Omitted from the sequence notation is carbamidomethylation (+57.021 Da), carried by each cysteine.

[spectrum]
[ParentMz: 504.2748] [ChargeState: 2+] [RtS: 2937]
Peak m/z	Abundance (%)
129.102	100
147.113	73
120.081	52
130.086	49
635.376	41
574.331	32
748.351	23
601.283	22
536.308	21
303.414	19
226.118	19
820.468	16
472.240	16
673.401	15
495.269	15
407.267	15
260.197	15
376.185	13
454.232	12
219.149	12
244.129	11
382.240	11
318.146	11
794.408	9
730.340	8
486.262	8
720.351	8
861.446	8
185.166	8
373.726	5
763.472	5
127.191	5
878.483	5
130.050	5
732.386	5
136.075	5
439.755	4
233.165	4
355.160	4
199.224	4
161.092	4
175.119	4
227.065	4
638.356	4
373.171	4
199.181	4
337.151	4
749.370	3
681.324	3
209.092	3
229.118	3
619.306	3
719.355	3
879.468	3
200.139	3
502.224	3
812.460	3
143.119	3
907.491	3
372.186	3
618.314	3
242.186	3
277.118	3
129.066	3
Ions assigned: y1 = 147.113 | y2 = 260.197 | y3 = 407.267 | y5 = 635.376 | y7 = 878.483 | y7^2 = 439.755 | b3 = 373.171 | b5 = 601.283 | b6 = 748.351 | b7 = 861.446 | y1-H2O = 129.102 | y1-NH3 = 130.086 | y2-H2O = 242.186 | y6-H2O = 732.386 | b3-H2O = 355.160 | b6-H2O = 730.340 | a6 = 720.351 | p-H2O^2 = 495.269 | internal-EV = 229.118 | internal-KD = 244.129 | internal-EVF = 376.185 | internal-KDEV = 472.240 | imm(F) = 120.081
Candidate sequences:
- EKDEVFIK, probability 60%
- EDKEVFIK, probability 30%
- EKDVEFIK, probability 10%
These differ by one swap of neighbours.
Measured neutral mass: 1006.535 Da

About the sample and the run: The peptides come from proteins digested with trypsin. Precursor fragmentation: HCD.